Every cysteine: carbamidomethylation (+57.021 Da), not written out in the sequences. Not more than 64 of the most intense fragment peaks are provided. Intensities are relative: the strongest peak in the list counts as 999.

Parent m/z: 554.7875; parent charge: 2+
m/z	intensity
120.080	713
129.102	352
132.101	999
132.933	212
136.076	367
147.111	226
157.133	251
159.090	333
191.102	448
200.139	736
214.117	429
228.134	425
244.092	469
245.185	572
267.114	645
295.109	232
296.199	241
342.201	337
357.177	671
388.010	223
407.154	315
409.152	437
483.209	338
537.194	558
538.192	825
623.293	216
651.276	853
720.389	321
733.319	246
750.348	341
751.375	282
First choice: MYNEIVNLL (confident)
Monoisotopic mass: 1107.5634 Da; Precursor error: -2.7 ppm; Explained intensity: 65%; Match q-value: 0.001; Precursor neutral mass: 1107.560 Da; Specificity: one end was not made by the enzyme; Residues whose order the peaks leave open: M1-Y2
Peak annotations: [(132.101, "y1"), (136.076, "Imm-Y"), (200.139, "int NL-CO"), (214.117, "int VN"), (228.134, "int NL"), (244.092, "int NE"), (245.185, "y2"), (267.114, "a2"), (295.109, "b2"), (342.201, "y3-NH3"), (357.177, "int NEI"), (407.154, "int YNE"), (409.152, "b3"), (538.192, "b4"), (651.276, "b5"), (733.319, "b6-NH3"), (750.348, "b6")]

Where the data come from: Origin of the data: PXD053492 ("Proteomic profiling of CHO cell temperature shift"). Biological source: Cricetulus griseus. Recorded for this sample: strain: CHO-K1 (monoclonal antibody producing); material: cells; medium: SFM-II; treatment: temperature shift to 31 °C. Enzyme: trypsin. MS instrument: Orbitrap Eclipse | fragmentation: HCD.